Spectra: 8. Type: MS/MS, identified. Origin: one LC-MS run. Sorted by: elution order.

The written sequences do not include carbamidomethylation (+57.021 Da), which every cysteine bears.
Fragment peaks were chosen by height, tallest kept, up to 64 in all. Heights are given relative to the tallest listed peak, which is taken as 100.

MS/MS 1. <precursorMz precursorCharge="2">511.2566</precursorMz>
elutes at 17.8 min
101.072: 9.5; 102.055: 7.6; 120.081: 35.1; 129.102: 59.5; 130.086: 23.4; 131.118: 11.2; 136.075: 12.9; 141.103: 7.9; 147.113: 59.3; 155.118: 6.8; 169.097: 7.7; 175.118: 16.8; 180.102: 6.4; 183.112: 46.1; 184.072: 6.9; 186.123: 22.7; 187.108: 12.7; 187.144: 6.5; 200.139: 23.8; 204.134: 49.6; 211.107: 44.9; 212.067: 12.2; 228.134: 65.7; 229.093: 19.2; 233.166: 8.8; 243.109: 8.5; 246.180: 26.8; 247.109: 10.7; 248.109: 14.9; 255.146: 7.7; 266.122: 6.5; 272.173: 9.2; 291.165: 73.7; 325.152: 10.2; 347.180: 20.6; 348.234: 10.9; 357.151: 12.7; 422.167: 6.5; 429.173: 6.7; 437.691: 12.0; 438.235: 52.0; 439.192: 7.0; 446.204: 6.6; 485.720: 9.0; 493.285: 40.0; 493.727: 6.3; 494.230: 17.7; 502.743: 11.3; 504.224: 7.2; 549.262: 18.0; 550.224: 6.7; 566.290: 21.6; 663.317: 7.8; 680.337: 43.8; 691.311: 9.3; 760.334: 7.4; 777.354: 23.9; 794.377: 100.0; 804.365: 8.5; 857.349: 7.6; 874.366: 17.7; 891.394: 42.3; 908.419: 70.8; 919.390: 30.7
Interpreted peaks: 101.072 = immonium Q; 120.081 = immonium F; 129.102 = y1-H2O; 130.086 = y1-NH3; 147.113 = y1; 186.123 = y2-H2O; 187.108 = y2-NH3; 200.139 = a2; 204.134 = y2; 211.107 = b2-NH3; 228.134 = b2; 229.093 = internal NN; 243.109 = internal NQ; 291.165 = y3; 325.152 = b3-NH3; 357.151 = internal NNQ; 438.235 = y4; 439.192 = b4-NH3; 446.204 = y8-NH3++; 502.743 = p-NH3++; 549.262 = y5-NH3; 566.290 = y5; 680.337 = y6; 777.354 = y7-NH3; 794.377 = y7; 891.394 = y8-NH3; 908.419 = y8
Proposed peptide: LNNNQFSGK (0.99)

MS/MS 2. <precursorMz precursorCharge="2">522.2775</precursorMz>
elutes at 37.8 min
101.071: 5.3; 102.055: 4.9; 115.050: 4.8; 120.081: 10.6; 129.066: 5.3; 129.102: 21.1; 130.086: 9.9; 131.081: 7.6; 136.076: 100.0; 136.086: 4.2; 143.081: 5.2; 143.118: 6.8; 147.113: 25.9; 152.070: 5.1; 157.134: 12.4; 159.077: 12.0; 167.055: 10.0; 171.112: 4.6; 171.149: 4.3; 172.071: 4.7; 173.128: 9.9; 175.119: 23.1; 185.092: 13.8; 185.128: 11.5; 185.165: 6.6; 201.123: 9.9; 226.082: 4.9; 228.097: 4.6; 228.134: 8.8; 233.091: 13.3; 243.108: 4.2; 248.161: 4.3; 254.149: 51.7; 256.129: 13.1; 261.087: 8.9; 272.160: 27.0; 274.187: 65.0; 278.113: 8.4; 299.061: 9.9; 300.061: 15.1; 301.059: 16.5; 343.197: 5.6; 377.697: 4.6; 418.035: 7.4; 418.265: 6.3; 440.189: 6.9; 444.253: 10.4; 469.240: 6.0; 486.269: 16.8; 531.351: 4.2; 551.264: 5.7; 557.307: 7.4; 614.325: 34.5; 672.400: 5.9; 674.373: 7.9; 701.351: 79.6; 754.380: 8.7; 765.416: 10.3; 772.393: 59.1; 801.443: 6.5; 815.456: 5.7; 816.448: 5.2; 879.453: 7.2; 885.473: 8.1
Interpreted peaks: 101.071 = internal GA-CO; 129.066 = internal GA; 131.081 = a2; 157.134 = internal LA-CO; 159.077 = b2; 173.128 = internal SL-CO; 175.119 = y1; 185.128 = internal LA; 201.123 = internal SL; 254.149 = b3-H2O; 272.160 = b3; 274.187 = y2; 343.197 = b4; 377.697 = y8-H2O++; 469.240 = b6-H2O; 486.269 = y4; 557.307 = y5; 614.325 = y6; 701.351 = y7; 754.380 = y8-H2O; 772.393 = y8; 885.473 = y9
Proposed peptide: ASLASGAPDVR (0.99)

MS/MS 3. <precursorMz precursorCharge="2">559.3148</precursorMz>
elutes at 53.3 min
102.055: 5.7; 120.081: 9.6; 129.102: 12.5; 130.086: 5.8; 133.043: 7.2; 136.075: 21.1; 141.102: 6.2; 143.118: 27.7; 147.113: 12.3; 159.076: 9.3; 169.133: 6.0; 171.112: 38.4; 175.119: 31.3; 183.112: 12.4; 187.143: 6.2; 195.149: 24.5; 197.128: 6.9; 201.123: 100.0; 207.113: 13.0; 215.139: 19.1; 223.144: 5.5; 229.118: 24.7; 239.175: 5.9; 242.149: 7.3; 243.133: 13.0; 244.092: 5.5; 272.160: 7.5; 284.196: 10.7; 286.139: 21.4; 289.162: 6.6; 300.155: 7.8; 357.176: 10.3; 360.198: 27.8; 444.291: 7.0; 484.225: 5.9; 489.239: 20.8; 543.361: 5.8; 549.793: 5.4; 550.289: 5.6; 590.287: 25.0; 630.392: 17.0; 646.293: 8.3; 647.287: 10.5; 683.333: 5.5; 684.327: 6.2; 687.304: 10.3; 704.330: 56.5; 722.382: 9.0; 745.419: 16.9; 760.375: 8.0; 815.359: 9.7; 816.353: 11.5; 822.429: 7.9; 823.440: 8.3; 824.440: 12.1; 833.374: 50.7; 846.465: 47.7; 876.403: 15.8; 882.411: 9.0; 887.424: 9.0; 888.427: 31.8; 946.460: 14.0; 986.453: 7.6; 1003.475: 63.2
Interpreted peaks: 159.076 = b2; 175.119 = y1; 272.160 = b3; 444.291 = y4; 543.361 = y5; 630.392 = y6; 745.419 = y7; 846.465 = y8
Proposed peptide: TGITDSVVVAR (0.90)

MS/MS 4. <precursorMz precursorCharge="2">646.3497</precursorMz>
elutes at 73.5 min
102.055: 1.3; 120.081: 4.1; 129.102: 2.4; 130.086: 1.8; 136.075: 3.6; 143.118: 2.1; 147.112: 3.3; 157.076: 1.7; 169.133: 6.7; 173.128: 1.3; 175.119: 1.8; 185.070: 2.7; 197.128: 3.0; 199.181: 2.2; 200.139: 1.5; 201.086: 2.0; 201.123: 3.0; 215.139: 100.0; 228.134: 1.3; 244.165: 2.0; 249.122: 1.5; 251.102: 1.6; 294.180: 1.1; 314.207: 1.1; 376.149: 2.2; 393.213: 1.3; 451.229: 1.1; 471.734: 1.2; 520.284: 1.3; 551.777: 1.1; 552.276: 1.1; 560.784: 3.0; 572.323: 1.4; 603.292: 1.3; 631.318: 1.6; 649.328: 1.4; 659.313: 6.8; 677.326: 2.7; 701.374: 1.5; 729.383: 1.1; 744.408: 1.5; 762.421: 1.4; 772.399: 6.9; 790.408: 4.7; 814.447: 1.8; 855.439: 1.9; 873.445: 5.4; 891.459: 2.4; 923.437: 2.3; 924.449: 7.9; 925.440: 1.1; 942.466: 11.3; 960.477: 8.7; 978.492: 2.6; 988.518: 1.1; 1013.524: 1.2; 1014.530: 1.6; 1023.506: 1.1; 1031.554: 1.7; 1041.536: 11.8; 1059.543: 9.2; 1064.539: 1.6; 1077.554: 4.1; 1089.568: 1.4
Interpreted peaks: 102.055 = a1; 197.128 = y2-H2O; 201.086 = internal AE; 215.139 = y2; 314.207 = y3; 393.213 = b4-H2O; 451.229 = internal IAEH; 649.328 = a6; 659.313 = b6-H2O; 677.326 = b6; 772.399 = b7-H2O; 790.408 = b7; 873.445 = b8-H2O; 891.459 = b8; 960.477 = b9-H2O; 978.492 = b9; 1059.543 = b10-H2O; 1077.554 = b10
Proposed peptide: EPIAEHITSVPV (0.90)

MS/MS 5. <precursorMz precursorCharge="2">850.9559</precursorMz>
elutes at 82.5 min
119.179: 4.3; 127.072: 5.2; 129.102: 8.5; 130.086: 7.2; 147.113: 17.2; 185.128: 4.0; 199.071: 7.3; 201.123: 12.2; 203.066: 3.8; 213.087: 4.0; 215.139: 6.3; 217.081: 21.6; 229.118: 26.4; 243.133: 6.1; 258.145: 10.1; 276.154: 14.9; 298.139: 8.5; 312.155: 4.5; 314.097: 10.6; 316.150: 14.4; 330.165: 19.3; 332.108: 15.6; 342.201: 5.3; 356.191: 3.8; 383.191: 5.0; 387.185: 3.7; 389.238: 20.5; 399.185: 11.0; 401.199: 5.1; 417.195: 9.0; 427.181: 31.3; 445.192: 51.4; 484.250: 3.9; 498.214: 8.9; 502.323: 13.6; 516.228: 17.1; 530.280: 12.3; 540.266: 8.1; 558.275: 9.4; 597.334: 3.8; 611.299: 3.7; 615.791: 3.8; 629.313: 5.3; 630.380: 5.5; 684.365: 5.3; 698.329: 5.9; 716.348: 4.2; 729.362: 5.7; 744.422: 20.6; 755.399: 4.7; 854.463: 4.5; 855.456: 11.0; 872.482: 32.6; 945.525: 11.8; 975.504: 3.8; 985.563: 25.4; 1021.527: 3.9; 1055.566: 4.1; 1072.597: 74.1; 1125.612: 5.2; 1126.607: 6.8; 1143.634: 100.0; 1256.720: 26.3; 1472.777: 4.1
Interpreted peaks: 129.102 = y1-H2O; 130.086 = y1-NH3; 147.113 = y1; 185.128 = internal IA; 199.071 = internal SE-H2O; 201.123 = a2; 203.066 = internal DS; 215.139 = internal EI-CO; 217.081 = internal SE; 229.118 = b2; 243.133 = internal EI; 258.145 = y2-H2O; 276.154 = y2; 298.139 = b3-H2O; 312.155 = internal SEI-H2O; 314.097 = internal DSE-H2O; 316.150 = b3; 330.165 = internal SEI; 332.108 = internal DSE; 356.191 = internal LQN; 389.238 = y3; 401.199 = internal SEIA; 417.195 = a4; 427.181 = b4-H2O; 445.192 = b4; 484.250 = internal LQNQ; 502.323 = y4; 530.280 = a5; 540.266 = b5-H2O; 558.275 = b5; 611.299 = b6-H2O; 629.313 = b6; 630.380 = y5; 698.329 = b7-H2O; 716.348 = b7; 744.422 = y6; 854.463 = y7-H2O; 855.456 = y7-NH3; 872.482 = y7; 985.563 = y8; 1055.566 = y9-NH3; 1072.597 = y9; 1126.607 = y10-NH3; 1143.634 = y10; 1256.720 = y11
Proposed peptide: LDSEIASLQNQILEK (0.99)

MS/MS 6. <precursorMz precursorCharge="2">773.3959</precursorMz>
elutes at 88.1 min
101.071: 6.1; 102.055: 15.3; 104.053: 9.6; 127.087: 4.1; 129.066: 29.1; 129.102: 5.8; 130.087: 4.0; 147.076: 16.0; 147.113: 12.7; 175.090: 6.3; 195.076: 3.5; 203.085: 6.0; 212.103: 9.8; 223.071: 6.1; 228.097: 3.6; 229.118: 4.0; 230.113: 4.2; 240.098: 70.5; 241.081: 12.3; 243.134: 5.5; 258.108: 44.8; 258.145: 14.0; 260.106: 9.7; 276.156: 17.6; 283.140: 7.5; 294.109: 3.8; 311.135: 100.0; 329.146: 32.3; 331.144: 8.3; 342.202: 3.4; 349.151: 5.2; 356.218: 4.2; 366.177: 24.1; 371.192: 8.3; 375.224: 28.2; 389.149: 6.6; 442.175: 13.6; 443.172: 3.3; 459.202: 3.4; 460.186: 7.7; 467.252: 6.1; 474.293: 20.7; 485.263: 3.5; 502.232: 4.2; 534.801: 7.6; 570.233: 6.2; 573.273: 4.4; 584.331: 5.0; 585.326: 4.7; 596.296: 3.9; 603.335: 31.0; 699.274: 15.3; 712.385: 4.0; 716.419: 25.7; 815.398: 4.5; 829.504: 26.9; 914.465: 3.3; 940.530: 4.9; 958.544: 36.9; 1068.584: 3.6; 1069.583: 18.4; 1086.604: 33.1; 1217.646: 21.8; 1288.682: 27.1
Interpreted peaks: 101.071 = immonium Q; 102.055 = a1; 104.053 = immonium M; 129.102 = y1-H2O; 130.087 = y1-NH3; 147.113 = y1; 175.090 = internal AM-CO; 203.085 = internal AM; 229.118 = internal EV; 230.113 = a2; 240.098 = b2-H2O; 241.081 = b2-NH3; 243.134 = internal EL; 258.108 = b2; 258.145 = y2-H2O; 260.106 = internal MQ; 276.156 = y2; 311.135 = b3-H2O; 329.146 = b3; 331.144 = internal QAM; 342.202 = internal IEV; 356.218 = internal ELI; 371.192 = internal QEL; 375.224 = y3; 389.149 = internal MQE; 442.175 = b4-H2O; 459.202 = internal QAMQ; 460.186 = b4; 474.293 = y4; 485.263 = internal ELIE; 502.232 = internal MQEL; 534.801 = y9-H2O++; 570.233 = b5-H2O; 585.326 = y5-H2O; 603.335 = y5; 699.274 = b6-H2O; 716.419 = y6; 829.504 = y7; 940.530 = y8-H2O; 958.544 = y8; 1068.584 = y9-H2O; 1069.583 = y9-NH3; 1086.604 = y9; 1217.646 = y10; 1288.682 = y11
Proposed peptide: EQAMQELIEVVEK (0.99)

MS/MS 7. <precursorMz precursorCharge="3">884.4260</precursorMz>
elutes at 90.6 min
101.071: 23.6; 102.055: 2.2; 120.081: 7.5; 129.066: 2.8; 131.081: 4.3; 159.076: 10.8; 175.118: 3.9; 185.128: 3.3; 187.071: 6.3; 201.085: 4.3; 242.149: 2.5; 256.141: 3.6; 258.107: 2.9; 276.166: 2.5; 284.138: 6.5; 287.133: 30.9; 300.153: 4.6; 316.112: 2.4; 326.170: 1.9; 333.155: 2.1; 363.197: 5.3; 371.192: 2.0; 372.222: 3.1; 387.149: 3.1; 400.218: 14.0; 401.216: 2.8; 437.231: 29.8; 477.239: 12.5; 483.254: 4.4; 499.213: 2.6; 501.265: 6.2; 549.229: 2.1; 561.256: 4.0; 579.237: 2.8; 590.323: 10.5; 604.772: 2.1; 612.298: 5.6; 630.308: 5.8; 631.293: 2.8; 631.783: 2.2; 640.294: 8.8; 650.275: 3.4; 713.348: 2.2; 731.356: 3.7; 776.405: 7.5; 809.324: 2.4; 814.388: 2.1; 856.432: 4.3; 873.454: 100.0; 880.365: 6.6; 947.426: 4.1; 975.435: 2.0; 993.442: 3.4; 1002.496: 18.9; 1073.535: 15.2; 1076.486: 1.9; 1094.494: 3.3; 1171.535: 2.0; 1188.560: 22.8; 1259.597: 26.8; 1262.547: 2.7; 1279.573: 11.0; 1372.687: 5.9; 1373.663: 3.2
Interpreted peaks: 101.071 = immonium Q; 102.055 = immonium E; 120.081 = immonium F; 131.081 = a2; 159.076 = b2; 175.118 = y1; 185.128 = internal AL; 187.071 = internal AD; 201.085 = internal AE; 242.149 = internal QI; 256.141 = internal PW-CO; 258.107 = internal ADA; 276.166 = y2; 284.138 = internal PW; 287.133 = b3; 300.153 = internal LAD; 316.112 = internal DAE; 333.155 = internal FNA; 363.197 = y3; 371.192 = internal ALAD; 372.222 = a4; 387.149 = internal ADAE; 400.218 = b4; 437.231 = y7++; 477.239 = y4; 483.254 = b5-H2O; 501.265 = b5; 590.323 = y5; 612.298 = b6-H2O; 630.308 = b6; 713.348 = b7-H2O; 731.356 = b7; 776.405 = y6; 814.388 = b8-H2O; 856.432 = y7-NH3; 873.454 = y7; 947.426 = b9; 1002.496 = y8; 1073.535 = y9; 1076.486 = b10-H2O; 1094.494 = b10; 1171.535 = y10-NH3; 1188.560 = y10; 1259.597 = y11; 1262.547 = b12-NH3; 1279.573 = b12; 1372.687 = y12
Proposed peptide: SAQITETTDFNALADAEPWLNSTR (0.99)

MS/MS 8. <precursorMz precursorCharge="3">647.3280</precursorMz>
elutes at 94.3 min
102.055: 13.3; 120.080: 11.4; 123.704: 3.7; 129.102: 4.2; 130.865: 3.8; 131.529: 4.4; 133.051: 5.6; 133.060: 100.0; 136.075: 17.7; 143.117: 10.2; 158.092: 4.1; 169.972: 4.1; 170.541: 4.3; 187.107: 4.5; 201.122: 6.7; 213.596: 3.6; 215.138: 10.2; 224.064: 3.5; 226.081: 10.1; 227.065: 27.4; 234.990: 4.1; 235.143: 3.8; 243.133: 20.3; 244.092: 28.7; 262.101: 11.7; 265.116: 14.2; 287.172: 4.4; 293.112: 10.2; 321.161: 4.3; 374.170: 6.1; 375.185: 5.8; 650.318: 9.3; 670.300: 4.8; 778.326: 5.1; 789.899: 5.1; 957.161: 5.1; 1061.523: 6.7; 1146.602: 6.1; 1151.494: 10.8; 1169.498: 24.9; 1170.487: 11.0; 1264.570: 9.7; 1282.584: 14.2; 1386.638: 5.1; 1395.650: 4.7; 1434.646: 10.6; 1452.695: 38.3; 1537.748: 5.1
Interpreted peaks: 102.055 = a1; 133.060 = y1; 136.075 = immonium Y; 215.138 = internal LE-CO; 243.133 = internal LE; 244.092 = y2-H2O; 262.101 = y2; 265.116 = a2; 293.112 = b2; 374.170 = b3-H2O; 375.185 = y3; 650.318 = b5-H2O; 1151.494 = b9-H2O; 1169.498 = b9; 1264.570 = b10-H2O; 1282.584 = b10; 1395.650 = b11; 1452.695 = b12
Proposed peptide: EYVLYRDDDILGILEN (0.90)

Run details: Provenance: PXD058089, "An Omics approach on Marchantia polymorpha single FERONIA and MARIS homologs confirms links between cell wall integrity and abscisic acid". The sample was sourced from Marchantia polymorpha. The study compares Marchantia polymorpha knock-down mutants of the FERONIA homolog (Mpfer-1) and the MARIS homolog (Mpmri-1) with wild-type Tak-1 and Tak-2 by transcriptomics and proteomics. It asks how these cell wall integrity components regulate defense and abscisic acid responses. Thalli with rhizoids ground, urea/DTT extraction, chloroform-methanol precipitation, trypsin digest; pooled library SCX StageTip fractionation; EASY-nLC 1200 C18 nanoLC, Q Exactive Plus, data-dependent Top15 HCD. Experimental condition: run type: fraction series; material: thallus with rhizoids; pooled conditions: Tak-1, Tak-2, Mpfer-1, Mpmri-1; extract: strong cation exchange fractionation; fraction: SCX fraction 5. Enzymatic digestion was performed using trypsin. The mass spectrometer used was Q Exactive Plus, with HCD as the fragmentation method.